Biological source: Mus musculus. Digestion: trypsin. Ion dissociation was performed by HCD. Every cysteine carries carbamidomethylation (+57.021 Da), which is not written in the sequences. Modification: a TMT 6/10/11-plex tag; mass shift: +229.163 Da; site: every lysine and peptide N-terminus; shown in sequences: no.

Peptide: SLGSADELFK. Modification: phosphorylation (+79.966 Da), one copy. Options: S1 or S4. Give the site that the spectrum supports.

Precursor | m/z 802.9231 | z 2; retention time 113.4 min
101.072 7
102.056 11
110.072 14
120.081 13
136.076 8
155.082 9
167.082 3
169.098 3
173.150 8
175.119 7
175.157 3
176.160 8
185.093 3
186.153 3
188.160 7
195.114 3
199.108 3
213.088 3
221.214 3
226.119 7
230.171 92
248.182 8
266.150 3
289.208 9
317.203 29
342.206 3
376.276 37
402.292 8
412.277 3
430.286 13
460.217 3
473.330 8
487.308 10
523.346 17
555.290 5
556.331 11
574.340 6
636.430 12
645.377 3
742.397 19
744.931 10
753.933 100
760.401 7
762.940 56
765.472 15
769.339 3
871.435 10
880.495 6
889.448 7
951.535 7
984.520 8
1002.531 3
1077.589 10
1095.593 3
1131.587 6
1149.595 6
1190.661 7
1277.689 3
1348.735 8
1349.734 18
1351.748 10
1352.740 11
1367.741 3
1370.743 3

A fit to b1 at 317.203, b2 at 430.286 and b3 at 487.308 is obtained with S4 and not with S1. SLGS[Phospho]ADELFK, with S4 as the site.

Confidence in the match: 99%
Peak annotations: imm(E) at 102.056, imm(F) at 120.081, whole tag at 230.171, a1 at 289.208, b1 at 317.203, y1 at 376.276, a2 at 402.292, b2-H2O at 412.277, b2 at 430.286, b3 at 487.308, y2 at 523.346, b4-H3PO4 at 556.331, y3 at 636.430, b6-H3PO4 at 742.397, prec-H3PO4^2+ at 753.933, y4 at 765.472, b7-H3PO4 at 871.435, y5 at 880.495, y6 at 951.535, b8-H3PO4 at 984.520, y8-H3PO4 at 1077.589, b9-H3PO4 at 1131.587, y9-H3PO4 at 1190.661